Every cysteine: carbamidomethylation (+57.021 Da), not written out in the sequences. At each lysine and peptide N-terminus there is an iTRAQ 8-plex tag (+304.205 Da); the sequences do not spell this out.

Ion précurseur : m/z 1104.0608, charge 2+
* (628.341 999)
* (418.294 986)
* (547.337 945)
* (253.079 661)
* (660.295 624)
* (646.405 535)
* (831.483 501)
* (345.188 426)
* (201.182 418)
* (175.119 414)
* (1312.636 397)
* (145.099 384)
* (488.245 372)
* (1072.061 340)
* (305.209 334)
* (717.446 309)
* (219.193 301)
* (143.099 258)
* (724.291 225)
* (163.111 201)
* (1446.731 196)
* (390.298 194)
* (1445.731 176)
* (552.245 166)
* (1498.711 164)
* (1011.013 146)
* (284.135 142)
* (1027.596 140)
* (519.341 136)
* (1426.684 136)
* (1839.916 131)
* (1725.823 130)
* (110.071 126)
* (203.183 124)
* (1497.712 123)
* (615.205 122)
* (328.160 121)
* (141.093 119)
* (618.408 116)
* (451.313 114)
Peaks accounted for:
  175.119 y(1)
  552.245 y(4)
  724.291 y(6)
  418.294 b(1)
  547.337 b(2)
  646.405 b(3)
  717.446 b(4)
  831.483 b(5)
  1027.596 b(7)
  488.245 y(4)-CH4SO
  660.295 y(6)-CH4SO
  1312.636 y(12)-CH4SO
  1497.712 y(14)-CH4SO
  1725.823 y(16)-CH4SO
  390.298 a(1)
  519.341 a(2)
  618.408 a(3)
  1072.061 prec-CH4SO 2+
  305.209 whole tag
  1498.711 y(14)-CH4SO M+1
Top hit: IEVANPVVELDGDEM(+15.99)TR
Probability: 0.99
Alternatives: n/a
Modifications: oxidation on M15
Precursor mass error: -1.1 ppm
Matched intensity: 57%
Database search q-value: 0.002
Order not fixed by the main ion series: P6-V7, V8-D11, G12-D13, E14-T16

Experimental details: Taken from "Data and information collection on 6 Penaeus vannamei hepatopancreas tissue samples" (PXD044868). The sample comes from Penaeus vannamei. Experimental condition: material: hepatopancreas; treatment: white spot syndrome virus infection; time: 12 h post infection. Protein digestion was performed with trypsin. Instrument = Q Exactive HF.